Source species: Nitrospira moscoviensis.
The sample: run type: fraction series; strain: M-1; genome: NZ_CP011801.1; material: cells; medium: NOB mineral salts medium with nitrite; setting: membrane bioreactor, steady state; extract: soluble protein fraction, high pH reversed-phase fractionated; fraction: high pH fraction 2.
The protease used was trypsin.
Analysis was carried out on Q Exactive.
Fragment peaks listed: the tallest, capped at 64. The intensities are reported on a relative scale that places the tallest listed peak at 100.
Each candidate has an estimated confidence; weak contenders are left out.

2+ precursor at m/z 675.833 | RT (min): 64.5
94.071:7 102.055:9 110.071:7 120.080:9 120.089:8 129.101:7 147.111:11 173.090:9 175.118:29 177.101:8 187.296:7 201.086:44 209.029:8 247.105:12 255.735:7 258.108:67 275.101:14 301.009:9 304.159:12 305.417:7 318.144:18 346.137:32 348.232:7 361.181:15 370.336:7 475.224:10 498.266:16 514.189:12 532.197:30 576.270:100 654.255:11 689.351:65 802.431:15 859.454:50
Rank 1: QYAEGLITNGER
Probability correct: 0.99
Calculated mass: 1349.6575 Da; Share of listed intensity explained: 74%; Bonds covered: 8 of 11; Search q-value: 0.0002; From protein: DNA-directed RNA polymerase subunit beta' (rpoC, A0A0K2G9J9); Location: 655-666
Peak assignments: 102.055: imm(E) | 173.090: int(AE-CO) | 175.118: y1+ | 201.086: int(AE) | 258.108: int(AEG) | 275.101: b2-NH3+ | 304.159: y2+ | 346.137: b3-NH3+ | 361.181: y3+ | 475.224: y4+ | 532.197: b5-NH3+ | 576.270: y5+ | 689.351: y6+ | 802.431: y7+ | 859.454: y8+